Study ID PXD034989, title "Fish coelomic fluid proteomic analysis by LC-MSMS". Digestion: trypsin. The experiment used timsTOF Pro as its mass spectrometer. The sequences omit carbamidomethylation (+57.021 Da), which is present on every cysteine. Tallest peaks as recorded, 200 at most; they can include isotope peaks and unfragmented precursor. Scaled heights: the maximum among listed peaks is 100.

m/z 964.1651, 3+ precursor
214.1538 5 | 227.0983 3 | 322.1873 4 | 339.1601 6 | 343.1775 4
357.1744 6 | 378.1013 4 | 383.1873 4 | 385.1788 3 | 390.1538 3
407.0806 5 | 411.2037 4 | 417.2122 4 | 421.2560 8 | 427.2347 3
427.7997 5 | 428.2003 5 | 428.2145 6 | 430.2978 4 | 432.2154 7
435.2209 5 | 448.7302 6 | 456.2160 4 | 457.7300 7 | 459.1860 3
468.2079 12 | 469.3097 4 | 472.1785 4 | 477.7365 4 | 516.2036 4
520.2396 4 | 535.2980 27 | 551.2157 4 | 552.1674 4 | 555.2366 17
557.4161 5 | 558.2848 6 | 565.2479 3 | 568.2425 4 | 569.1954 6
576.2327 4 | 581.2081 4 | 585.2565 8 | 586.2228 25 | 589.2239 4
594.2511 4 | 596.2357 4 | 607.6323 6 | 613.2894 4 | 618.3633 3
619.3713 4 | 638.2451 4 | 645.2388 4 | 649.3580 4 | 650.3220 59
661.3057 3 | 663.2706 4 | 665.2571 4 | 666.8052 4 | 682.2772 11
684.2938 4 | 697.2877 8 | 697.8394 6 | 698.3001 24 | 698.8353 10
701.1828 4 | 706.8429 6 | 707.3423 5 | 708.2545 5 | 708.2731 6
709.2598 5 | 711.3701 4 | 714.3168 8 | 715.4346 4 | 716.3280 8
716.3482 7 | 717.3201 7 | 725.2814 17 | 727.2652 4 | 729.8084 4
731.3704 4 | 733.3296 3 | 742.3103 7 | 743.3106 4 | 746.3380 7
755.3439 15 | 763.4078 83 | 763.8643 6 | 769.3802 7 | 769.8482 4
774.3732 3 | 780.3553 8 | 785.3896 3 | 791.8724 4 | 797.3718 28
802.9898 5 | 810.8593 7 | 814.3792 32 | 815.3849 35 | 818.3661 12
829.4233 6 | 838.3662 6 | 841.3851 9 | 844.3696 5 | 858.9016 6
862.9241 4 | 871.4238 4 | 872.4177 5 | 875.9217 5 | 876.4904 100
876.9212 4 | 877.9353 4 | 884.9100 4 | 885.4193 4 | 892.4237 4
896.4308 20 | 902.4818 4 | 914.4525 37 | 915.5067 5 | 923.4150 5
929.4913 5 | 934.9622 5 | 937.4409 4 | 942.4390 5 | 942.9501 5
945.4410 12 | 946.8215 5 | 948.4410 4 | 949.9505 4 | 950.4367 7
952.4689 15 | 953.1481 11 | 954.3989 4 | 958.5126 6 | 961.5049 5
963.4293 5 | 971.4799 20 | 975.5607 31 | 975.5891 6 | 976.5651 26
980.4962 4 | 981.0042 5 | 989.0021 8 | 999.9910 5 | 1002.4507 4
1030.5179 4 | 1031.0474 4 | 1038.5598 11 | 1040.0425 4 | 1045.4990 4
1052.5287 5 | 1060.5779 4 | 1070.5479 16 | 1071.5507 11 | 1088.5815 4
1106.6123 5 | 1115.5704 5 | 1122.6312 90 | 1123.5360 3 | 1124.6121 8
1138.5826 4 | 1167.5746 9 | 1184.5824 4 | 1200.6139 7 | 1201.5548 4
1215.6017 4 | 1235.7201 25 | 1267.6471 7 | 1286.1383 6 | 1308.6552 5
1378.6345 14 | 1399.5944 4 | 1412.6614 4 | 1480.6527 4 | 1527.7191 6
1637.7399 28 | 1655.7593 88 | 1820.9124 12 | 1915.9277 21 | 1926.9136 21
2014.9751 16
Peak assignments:
322.1873,y2
421.2560,y3
535.2980,y4
650.3220,y5
763.4078,y6
876.4904,y7
975.5607,y8
1122.6312,y9
1235.7201,y10
618.3633,y10++
1820.9124,y15
989.0021,y17++
1038.5598,y18++
1267.6471,y24++
357.1744,b3
428.2145,b4
716.3280,b8
815.3849,b9
914.4525,b10
971.4799,b11
1070.5479,b12
1184.5824,b13
1412.6614,b15
1655.7593,b17
1915.9277,b19
2014.9751,b20
980.4962,y17-NH3++
339.1601,b3-H2O
468.2079,b5-NH3
555.2366,b6-NH3
698.3001,b8-H2O
797.3718,b9-H2O
896.4308,b10-H2O
1052.5287,b12-H2O
1167.5746,b13-NH3
1637.7399,b17-H2O
214.1538,a2
472.1785,internal NNNE
976.5651,y8 M+1
981.0042,y17-NH3++ M+1
1071.5507,b12 M+1
Top candidate: QIDAGSGSVVGVNNNNEIFVLIDNVFR 0.99
Mods: none; Calculated mass: 2889.4621 Da; Intensity explained: 54%; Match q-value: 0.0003; Residues whose order the peaks leave open: Q1-D3, G5-S8, N16-E17, F26-R27